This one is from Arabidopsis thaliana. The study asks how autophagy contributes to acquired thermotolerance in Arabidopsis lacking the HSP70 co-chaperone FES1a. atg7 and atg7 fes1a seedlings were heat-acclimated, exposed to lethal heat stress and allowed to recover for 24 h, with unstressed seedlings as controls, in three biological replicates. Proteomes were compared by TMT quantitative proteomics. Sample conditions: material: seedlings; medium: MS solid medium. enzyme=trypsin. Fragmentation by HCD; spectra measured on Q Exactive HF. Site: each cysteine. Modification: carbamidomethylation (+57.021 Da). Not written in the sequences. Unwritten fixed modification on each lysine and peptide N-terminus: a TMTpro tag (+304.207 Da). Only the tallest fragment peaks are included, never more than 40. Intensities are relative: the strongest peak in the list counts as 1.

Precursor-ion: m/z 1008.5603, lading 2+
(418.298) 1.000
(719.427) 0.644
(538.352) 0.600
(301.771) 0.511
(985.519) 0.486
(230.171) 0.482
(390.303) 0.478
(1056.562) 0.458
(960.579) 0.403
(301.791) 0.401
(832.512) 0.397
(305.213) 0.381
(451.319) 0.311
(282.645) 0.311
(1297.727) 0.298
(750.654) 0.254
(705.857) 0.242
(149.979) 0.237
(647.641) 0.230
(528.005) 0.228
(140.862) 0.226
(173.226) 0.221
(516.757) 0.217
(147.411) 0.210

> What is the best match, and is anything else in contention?
ITAELQAASSSDSK
Conf.: 0.99

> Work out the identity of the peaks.
  305.213 intact tag
  390.303 a1
  418.298 b1
  451.319 y1
  538.352 y2
  719.427 b4
  832.512 b5
  960.579 b6
  985.519 y7
  1056.562 y8